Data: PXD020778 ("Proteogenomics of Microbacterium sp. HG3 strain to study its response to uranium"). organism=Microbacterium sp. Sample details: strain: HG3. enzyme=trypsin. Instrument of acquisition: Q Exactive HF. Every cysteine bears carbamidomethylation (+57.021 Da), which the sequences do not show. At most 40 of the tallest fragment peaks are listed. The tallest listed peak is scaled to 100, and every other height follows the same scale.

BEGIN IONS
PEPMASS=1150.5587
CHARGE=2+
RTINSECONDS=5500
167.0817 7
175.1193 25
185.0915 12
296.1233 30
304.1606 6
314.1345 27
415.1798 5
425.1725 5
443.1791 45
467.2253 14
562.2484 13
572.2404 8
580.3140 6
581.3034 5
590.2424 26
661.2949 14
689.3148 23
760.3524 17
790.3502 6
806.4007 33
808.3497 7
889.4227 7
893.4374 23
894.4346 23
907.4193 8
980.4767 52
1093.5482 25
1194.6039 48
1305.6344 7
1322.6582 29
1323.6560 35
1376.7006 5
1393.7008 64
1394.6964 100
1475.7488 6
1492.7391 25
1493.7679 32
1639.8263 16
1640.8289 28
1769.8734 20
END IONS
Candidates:
* FAPSEEFVAQTISSPELYER: 0.99
Molecular formula: C104H154N24O35 | Theoretical neutral mass: 2299.1008 Da | Intensity explained: 88% | Bonds covered: 13 of 19 | Observed mass: 2299.103 Da
Fragment annotation: 167.08: int(PS-H2O) | 175.12: y1 | 185.09: int(PS) | 296.12: int(PSE-H2O) | 304.16: y2 | 314.13: int(PSE) | 443.18: int(PSEE) | 467.23: y3 | 580.31: y4 | 590.24: int(PSEEF) | 661.29: b6 | 689.31: int(PSEEFV) | 790.35: b7-H2O | 806.40: y6 | 808.35: b7 | 889.42: b8-H2O | 893.44: y7 | 894.43: y7 13C | 907.42: b8 | 980.48: y8 | 1093.55: y9 | 1194.60: y10 | 1305.63: y11-NH3 | 1322.66: y11 | 1323.66: y11 13C | 1393.70: y12 | 1394.70: y12 13C | 1475.75: y13-NH3 | 1492.74: y13 | 1639.83: y14 | 1640.83: y14 13C